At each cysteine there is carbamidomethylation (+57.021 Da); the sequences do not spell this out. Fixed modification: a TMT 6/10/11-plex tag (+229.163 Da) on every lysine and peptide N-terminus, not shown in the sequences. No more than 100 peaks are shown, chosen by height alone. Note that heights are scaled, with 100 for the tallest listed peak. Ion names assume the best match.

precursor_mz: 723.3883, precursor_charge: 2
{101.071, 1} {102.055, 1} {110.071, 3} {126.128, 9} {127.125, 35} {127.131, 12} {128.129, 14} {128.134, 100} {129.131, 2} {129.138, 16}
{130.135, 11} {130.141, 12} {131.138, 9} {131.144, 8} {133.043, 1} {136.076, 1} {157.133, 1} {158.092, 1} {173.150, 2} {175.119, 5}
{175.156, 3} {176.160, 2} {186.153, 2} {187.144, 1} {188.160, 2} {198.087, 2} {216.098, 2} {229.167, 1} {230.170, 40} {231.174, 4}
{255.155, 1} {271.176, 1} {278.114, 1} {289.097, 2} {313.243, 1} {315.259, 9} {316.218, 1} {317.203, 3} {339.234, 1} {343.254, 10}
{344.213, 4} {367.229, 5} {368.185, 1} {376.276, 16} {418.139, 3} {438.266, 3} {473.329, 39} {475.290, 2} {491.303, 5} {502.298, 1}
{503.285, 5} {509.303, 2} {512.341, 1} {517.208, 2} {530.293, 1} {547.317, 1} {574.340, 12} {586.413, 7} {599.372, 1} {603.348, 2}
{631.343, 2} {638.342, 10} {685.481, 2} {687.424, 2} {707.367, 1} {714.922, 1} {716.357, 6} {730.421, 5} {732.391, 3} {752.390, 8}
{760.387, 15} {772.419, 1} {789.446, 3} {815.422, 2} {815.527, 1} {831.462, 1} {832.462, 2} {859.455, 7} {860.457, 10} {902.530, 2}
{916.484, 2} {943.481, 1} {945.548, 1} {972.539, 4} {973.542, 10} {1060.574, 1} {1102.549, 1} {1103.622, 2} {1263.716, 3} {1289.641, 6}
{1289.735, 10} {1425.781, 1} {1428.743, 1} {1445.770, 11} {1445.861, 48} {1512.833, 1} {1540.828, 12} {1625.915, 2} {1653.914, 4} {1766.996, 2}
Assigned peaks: 101.071 is Imm-Q | 126.128 is reporter | 127.125 is reporter | 127.131 is reporter | 128.129 is reporter | 128.134 is reporter | 129.131 is reporter | 129.138 is reporter | 130.135 is reporter | 130.141 is reporter | 131.138 is reporter | 131.144 is reporter | 158.092 is y1-NH3 | 175.119 is y1 | 230.170 is intact tag | 231.174 is intact tag isotope | 271.176 is y2-NH3 | 316.218 is a1 | 344.213 is b1 | 502.298 is a2 | 503.285 is y4 | 530.293 is b2 | 631.343 is y5 | 716.357 is b4 | 730.421 is y6 | 815.422 is b5 | 916.484 is y8 | 943.481 is b6 | 1102.549 is y9 | 1445.770 is precursor
Leading candidate: NWADVQSQLR
Match probability: 90%
PTMs: only the fixed ones | Formula: C60[13C]4H101N18[15N]O19 | Precursor error: -0.4 ppm | Intensity explained: 49% | Cleavages seen: 6 of 9 | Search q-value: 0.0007 | Protein match: Protein transport protein Sec23B (SEC23B, Q15437) | Species: Homo sapiens

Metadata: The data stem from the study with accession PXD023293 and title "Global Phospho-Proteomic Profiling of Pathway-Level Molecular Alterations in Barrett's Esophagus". The sample was taken from Homo sapiens. Pilot study mapping proteome and phosphoproteome changes in Barrett's esophagus lesions versus paired adjacent normal squamous tissue and biopsies from non-Barrett's patients. Two cohorts of ten biopsies each (discovery, deeply fractionated; validation, shallow) were TMT-multiplexed, with phosphopeptide enrichment. Conditions of this sample: material: esophageal biopsy; multiplexed: Barrett's esophagus, paired adjacent normal and non-Barrett's control biopsies. Peptides were produced with trypsin as the protease. Run on Q Exactive HF-X. Fragment m/z values are singly charged equivalents where a charge could be assigned, and as recorded otherwise.